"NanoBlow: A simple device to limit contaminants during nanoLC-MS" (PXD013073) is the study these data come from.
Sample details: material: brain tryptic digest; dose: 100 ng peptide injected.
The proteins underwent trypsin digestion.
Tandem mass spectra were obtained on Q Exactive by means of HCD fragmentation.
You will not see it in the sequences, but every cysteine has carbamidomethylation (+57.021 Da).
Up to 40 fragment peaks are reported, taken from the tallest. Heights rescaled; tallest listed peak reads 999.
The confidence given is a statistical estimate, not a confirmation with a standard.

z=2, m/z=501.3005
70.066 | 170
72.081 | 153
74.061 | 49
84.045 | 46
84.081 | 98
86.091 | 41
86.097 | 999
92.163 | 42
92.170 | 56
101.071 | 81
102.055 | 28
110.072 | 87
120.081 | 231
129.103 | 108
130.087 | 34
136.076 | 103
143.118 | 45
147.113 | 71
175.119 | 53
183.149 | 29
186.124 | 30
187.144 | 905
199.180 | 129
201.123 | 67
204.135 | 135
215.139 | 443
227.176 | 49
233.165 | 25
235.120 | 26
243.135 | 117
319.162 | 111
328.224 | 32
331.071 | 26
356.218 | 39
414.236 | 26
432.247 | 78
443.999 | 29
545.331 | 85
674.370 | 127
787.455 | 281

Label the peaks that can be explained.
74.06 (a1) | 84.05 (E-H2O immonium) | 84.08 (K-NH3 immonium) | 86.10 (L/I immonium) | 102.06 (E immonium) | 129.10 (y1-H2O) | 130.09 (y1-NH3) | 147.11 (y1) | 186.12 (y2-H2O) | 187.14 (a2) | 199.18 (LL-CO internal) | 204.14 (y2) | 215.14 (b2) | 227.18 (LL internal) | 243.14 (LE internal) | 319.16 (y3) | 328.22 (b3) | 356.22 (LLE internal) | 414.24 (y4-H2O) | 432.25 (y4) | 545.33 (y5) | 674.37 (y6) | 787.46 (y7)

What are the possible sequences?
TLLEILDGK, 0.99

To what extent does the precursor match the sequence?
The m/z should be 501.2975 in theory, so the error is +6.0 ppm.

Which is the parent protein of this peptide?
Homer protein homolog 1 (Homer1, Q9Z2Y3), residues 340 to 348.

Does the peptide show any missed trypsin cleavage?
No.